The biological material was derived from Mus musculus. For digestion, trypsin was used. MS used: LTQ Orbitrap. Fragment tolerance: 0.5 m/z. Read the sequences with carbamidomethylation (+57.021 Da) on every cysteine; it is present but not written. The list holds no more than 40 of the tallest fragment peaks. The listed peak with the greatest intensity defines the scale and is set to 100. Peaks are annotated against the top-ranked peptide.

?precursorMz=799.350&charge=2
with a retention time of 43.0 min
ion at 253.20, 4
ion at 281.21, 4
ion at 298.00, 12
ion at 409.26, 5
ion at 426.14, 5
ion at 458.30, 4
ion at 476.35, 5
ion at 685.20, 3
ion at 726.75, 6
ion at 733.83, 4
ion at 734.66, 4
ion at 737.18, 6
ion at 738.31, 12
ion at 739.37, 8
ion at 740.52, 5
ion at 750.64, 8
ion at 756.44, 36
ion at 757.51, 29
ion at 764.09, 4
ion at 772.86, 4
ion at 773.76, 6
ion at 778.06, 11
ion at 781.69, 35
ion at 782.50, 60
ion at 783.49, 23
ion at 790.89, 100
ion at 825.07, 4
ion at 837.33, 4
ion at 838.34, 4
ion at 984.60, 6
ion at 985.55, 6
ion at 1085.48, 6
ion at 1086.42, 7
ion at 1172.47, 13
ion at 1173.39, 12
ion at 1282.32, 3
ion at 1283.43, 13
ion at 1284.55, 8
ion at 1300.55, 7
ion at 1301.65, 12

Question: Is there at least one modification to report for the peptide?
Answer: None.

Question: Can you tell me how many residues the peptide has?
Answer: The peptide has 13 residues.

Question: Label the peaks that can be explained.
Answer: 476.35 -> y4 | 738.31 -> y6 | 837.33 -> y7 | 1085.48 -> y9 | 1172.47 -> y10 | 1300.55 -> y11 | 298.00 -> b2 | 426.14 -> b3 | 458.30 -> y4-H2O | 1173.39 -> y10 M+1

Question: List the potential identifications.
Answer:
- CHQSTFVFDEAEK, near certain, 99%

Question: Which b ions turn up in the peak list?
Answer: b2 and b3.

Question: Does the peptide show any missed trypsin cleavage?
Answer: The peptide contains none.